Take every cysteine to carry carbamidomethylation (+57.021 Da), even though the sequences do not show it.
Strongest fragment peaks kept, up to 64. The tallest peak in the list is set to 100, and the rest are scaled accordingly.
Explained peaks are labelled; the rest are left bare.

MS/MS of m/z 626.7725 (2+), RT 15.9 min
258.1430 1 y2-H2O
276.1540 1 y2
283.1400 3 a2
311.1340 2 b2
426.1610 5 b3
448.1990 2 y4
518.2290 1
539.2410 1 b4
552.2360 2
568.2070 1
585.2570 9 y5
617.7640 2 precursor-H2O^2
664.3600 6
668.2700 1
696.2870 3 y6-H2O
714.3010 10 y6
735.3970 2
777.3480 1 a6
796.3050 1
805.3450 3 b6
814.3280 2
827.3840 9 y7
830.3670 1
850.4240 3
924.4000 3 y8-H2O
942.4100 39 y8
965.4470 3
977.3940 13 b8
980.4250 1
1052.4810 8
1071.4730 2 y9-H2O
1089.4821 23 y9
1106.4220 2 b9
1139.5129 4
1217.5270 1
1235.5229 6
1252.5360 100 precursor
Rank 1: YFDIEHGDEK
P(correct): 0.99
Molecular formula: C56H77N13O20 | Calculated monoisotopic mass: 1251.5408 Da | Precursor mass error: -8.2 ppm | Intensity explained: 84% | Bond coverage: 8 of 9 | Observed mass: 1251.530 Da | Termini: one end was not made by the enzyme | Order not fixed by the main ion series: G7-D8

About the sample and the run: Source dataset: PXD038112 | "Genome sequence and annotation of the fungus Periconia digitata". Source organism: Periconia digitata. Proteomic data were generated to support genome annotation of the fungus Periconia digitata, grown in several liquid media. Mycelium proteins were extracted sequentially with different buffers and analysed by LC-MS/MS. Enzymatic digestion was performed using trypsin. The measurements were made on timsTOF Pro.